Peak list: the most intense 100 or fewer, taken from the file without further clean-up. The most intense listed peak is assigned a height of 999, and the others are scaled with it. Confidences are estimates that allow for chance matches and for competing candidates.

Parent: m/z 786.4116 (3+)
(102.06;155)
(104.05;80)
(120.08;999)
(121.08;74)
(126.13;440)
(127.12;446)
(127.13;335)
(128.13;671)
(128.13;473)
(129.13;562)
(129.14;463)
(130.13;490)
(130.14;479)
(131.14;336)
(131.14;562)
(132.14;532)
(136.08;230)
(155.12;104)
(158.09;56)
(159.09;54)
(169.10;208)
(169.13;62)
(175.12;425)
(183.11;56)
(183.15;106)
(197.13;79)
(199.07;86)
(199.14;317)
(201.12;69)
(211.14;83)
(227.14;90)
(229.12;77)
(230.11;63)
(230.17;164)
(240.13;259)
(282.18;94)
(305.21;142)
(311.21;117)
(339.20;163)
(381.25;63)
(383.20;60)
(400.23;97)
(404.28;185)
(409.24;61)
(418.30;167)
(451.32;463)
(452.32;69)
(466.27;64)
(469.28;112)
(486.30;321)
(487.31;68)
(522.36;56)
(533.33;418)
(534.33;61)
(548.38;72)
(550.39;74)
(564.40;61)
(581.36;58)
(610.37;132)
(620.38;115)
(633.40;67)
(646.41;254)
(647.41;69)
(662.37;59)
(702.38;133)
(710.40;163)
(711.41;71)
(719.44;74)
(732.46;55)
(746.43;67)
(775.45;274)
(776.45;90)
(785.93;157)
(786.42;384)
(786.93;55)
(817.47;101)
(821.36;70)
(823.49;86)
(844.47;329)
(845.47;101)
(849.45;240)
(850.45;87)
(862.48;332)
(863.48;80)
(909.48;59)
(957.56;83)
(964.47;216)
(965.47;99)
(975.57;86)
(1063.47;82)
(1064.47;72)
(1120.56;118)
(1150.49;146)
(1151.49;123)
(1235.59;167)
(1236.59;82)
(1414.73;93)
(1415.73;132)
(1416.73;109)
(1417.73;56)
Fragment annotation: 102.06 (immonium E), 120.08 (immonium F), 121.08 (immonium F M+1), 126.13 (tag reporter), 127.12 (tag reporter), 127.13 (tag reporter), 128.13 (tag reporter), 128.13 (tag reporter), 129.13 (tag reporter), 129.14 (tag reporter), 130.13 (tag reporter), 130.14 (tag reporter), 131.14 (tag reporter), 131.14 (tag reporter), 132.14 (tag reporter), 158.09 (y1-NH3), 175.12 (y1), 183.11 (internal SL-H2O), 183.15 (internal PL-CO), 201.12 (internal SL), 211.14 (internal PL), 305.21 (cleaved tag), 404.28 (b1), 469.28 (y4-NH3), 486.30 (y4), 487.31 (y4 M+1), 533.33 (b2), 534.33 (b2 M+1), 646.41 (b3), 647.41 (b3 M+1), 702.38 (y6), 775.45 (b4), 776.45 (b4 M+1), 844.47 (b5-H2O), 845.47 (b5-H2O M+1), 849.45 (y7), 850.45 (y7 M+1), 862.48 (b5), 863.48 (b5 M+1), 957.56 (b6-H2O), 964.47 (y8), 965.47 (y8 M+1), 975.57 (b6), 1120.56 (y10), 1235.59 (y11), 1236.59 (y11 M+1)
Matches:
1) (tmtpro)-VEIESLFDGVDFSEPLTR [0.99]
Chemical formula: C100[13C]7H166N22[15N]2O35
Calculated mass: 2356.2123 Da
Error: +0.3 ppm
Intensity explained: 66%
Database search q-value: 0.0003

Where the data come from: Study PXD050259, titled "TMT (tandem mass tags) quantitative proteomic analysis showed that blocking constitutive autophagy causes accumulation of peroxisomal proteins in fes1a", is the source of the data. Taxonomy: Arabidopsis thaliana. Sample details: material: seedlings; medium: MS solid medium. Protease for the digest: trypsin. The instrument was Q Exactive HF, and the fragmentation method was HCD.